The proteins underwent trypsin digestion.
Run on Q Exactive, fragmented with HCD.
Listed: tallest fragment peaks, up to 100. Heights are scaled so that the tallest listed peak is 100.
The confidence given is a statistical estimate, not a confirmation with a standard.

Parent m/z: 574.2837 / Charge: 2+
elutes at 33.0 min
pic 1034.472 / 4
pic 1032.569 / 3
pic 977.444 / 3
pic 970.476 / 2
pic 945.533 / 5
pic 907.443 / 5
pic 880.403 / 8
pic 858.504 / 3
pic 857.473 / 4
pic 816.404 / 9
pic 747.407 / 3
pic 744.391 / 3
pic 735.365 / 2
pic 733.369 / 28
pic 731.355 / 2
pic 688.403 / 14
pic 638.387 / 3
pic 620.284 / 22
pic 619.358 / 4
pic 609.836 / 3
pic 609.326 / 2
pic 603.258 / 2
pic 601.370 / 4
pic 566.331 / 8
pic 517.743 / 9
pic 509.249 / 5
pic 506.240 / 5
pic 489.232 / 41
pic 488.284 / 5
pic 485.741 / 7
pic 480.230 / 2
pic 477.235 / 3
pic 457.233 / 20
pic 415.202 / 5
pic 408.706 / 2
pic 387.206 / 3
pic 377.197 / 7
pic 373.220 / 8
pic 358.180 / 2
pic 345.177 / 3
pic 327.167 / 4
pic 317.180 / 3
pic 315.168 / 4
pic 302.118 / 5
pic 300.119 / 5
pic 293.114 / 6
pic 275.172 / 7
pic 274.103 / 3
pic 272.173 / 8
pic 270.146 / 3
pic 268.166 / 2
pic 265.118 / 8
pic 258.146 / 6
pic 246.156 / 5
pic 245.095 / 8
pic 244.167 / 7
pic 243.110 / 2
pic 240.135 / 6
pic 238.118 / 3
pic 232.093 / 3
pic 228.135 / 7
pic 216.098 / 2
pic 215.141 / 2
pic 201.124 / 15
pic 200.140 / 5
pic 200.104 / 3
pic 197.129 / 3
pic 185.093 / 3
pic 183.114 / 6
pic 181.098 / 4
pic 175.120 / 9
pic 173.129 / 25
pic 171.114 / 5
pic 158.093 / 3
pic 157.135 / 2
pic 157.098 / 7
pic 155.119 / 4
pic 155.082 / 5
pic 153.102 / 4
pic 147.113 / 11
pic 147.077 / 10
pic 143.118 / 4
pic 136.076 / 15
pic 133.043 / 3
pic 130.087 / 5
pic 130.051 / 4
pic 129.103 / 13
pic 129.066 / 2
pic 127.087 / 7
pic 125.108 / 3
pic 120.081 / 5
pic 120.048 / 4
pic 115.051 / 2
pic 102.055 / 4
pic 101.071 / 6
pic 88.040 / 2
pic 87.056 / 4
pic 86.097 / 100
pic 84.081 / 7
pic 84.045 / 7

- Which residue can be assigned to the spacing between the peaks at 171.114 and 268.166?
  With a residue mass of 97.053, proline (P) matches the gap of 97.052.

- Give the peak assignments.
  y1 at 175.120; y2 at 246.156; y3 at 377.197; y4 at 506.240; y5 at 620.284; y6 at 733.369; y7 at 880.403; y8++ at 489.232; y9 at 1034.472; y9++ at 517.743; b2 at 171.114; b3 at 268.166; b4 at 415.202; y1-NH3 at 158.093; y5-NH3 at 603.258; y6-H2O++ at 358.180; y7-CH4SO at 816.404; y8-CH4SO++ at 457.233; y8-H2O++ at 480.230; y9-CH4SO at 970.476; y9-CH4SO++ at 485.741; b2-H2O at 153.102; a2 at 143.118; a4 at 387.206; int GPM[+15.9949] at 302.118; imm(E-H2O) at 84.045; imm(L/I) at 86.097; imm(N) at 87.056; imm(E) at 102.055

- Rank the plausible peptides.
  {"IGPM[+15.9949]LNEMAR": 0.99}

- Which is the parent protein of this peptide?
  GDSL esterase/lipase 22 (GLL22, Q1H583, Arabidopsis thaliana), residues 244 to 253; number of other genes with the same peptide: 3.

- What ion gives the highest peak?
  The m/z 86.097 peak is imm(L/I), meaning the immonium ion of leucine or isoleucine.

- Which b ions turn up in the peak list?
  b2, b3 and b4.

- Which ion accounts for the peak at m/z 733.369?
  The signal at m/z 733.369 is annotated y6: the last 6 residues (LNEMAR), charge 1+.